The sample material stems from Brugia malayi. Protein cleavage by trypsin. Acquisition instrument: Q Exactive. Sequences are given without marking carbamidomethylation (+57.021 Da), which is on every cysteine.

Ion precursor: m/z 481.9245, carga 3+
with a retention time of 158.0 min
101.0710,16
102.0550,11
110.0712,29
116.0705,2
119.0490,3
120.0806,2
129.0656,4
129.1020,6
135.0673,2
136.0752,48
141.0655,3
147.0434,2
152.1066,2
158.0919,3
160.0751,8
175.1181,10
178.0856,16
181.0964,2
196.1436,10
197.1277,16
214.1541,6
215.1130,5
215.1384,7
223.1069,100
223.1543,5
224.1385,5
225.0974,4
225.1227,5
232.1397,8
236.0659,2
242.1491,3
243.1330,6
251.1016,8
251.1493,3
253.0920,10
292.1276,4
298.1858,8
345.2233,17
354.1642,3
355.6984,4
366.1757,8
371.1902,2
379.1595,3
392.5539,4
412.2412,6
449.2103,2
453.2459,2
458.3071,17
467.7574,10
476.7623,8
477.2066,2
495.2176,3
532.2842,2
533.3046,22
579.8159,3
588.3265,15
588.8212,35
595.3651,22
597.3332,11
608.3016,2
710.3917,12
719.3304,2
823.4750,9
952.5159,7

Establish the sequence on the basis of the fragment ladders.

The neutral mass calculated from the precursor m/z 481.9245 and charge 3+ is 1442.752 Da.

From a start of water plus a proton (19.018), the y ions read from the C-terminal end:
y1 175.1181: +156.1003 = R
y2 232.1397: +57.0216 = G
y3 345.2233: +113.0836 = L/I
y4 458.3071: +113.0838 = L/I
y5 595.3651: +137.0580 = H
y6 710.3917: +115.0266 = D
y7 823.4750: +113.0833 = L/I
y8 952.5159: +129.0409 = E
From the last y ion to the whole peptide (MH+): 491.24 = a gap (residues unknown)

For the b series, read from the N-terminus and start from a proton (1.007):
b2 251.1016: +250.0943 = a mass that would fit S + Y
b3 379.1595: +128.0579 = Q

Between the cleavages of b 379.1595 and y 952.5159, by the precursor mass: 113.09 = L/I

Result: [250.0943]QLELDHLLGR, incomplete where a mass is shown. Mass does not tell L from I, so L stands for either.

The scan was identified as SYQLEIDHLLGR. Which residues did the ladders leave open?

Gap 250.0943 -> SY (250.095)
The peptide's calculated mass is 1442.752 Da.

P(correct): 99%
Identified fragments:
imm Q	101.0710
imm E	102.0550
imm H	110.0712
imm Y	136.0752
y1-NH3	158.0919
y1	175.1181
internal QL-CO	214.1541
y2-NH3	215.1130
internal LE-CO	215.1384
a2	223.1069
internal HL-CO	223.1543
internal DH-CO	225.0974
internal LE-H2O	225.1227
y2	232.1397
internal QL	242.1491
internal LE	243.1330
b2	251.1016
internal HL	251.1493
internal DH	253.0920
internal YQ	292.1276
y5²⁺	298.1858
y3	345.2233
y6²⁺	355.6984
internal IDH	366.1757
internal QLE	371.1902
b3	379.1595
y7²⁺	412.2412
y4	458.3071
y8-H2O²⁺	467.7574
y8²⁺	476.7623
internal EIDH	495.2176
y9²⁺	533.3046
y10-H2O²⁺	588.3265
y10-NH3²⁺	588.8212
y5	595.3651
y10²⁺	597.3332
y6	710.3917
y7	823.4750
y8	952.5159